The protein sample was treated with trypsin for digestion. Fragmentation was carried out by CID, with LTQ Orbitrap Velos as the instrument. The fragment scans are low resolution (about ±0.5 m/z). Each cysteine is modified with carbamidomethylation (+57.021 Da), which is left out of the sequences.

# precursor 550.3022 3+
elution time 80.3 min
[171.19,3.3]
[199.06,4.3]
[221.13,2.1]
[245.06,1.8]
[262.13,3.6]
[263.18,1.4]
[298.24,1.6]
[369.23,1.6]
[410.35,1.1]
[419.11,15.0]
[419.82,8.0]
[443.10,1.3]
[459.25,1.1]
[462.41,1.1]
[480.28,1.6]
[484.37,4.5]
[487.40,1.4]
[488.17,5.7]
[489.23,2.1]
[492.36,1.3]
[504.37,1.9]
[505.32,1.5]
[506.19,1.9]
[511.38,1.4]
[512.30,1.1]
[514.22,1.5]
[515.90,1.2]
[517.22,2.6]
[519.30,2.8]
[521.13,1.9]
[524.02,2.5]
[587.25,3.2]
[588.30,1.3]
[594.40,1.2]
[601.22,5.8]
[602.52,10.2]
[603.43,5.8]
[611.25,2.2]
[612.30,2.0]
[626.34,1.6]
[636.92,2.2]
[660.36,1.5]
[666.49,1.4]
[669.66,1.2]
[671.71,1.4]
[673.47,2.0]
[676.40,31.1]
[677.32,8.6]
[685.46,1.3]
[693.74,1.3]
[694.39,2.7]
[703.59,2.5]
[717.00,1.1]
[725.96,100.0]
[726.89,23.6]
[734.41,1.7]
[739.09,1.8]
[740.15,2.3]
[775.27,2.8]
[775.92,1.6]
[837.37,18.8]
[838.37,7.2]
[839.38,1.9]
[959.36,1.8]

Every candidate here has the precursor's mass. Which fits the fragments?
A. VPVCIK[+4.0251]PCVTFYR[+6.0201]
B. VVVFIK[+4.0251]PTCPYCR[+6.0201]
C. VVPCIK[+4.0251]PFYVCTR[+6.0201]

Choice B (VVVFIK[+4.0251]PTCPYCR[+6.0201]). Counting the matched b and y ions gives 4 for A, 12 for B and 6 for C.

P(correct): 99%
Annotation:
mz,ion
725.96,y11^2
676.40,y10^2
602.52,y9^2
601.22,y4
484.37,y11^3
199.06,b2
775.27,y12^2
673.47,b6-17